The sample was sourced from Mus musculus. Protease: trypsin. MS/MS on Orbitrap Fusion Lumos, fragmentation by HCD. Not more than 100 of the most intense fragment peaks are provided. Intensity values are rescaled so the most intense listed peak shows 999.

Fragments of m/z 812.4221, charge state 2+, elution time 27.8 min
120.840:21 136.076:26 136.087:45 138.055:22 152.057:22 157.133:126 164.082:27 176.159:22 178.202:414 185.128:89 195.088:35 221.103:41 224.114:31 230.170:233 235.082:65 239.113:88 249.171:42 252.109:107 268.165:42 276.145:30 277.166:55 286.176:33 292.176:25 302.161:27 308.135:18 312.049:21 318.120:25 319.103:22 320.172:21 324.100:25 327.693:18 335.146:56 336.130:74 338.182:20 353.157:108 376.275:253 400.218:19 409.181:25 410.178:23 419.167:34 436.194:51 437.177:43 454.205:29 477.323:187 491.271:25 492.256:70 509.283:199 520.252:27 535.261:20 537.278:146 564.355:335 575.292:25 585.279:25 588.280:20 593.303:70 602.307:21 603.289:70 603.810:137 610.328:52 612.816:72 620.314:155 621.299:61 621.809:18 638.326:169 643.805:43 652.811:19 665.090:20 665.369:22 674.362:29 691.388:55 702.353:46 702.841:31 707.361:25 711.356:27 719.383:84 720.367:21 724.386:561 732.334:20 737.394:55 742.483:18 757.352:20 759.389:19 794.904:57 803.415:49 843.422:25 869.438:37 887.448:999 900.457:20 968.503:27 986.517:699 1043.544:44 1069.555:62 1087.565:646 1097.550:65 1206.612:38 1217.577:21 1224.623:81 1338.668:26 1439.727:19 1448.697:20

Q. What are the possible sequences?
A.
#1 ALTNHTVYC(cam)STK(tmt) - 0.99

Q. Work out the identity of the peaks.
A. 376.275: y1, 477.323: y2, 564.355: y3, 724.386: y4, 887.448: y5, 986.517: y6, 1087.565: y7, 1224.623: y8, 612.816: y8²⁺, 1338.668: y9, 720.367: y10²⁺, 185.128: b2, 286.176: b3, 400.218: b4, 537.278: b5, 638.326: b6, 737.394: b7, 900.457: b8, 707.361: y4-NH3, 869.438: y5-H2O, 968.503: y6-H2O, 1069.555: y7-H2O, 1206.612: y8-H2O, 603.810: y8-H2O²⁺, 711.356: y10-H2O²⁺, 268.165: b3-H2O, 520.252: b5-NH3, 620.314: b6-H2O, 621.299: b6-NH3, 719.383: b7-H2O, 157.133: a2, 509.283: a5, 610.328: a6, 803.415: precursor-H2O²⁺, 221.103: int(HT-H2O), 224.114: int(NH-CO), 239.113: int(HT), 252.109: int(NH), 320.172: int(HTV-H2O), 324.100: int(YC(cam)), 335.146: int(TNH-H2O), 338.182: int(HTV), 353.157: int(TNH), 454.205: int(TNHT), 136.076: Y immonium, 230.170: cleaved tag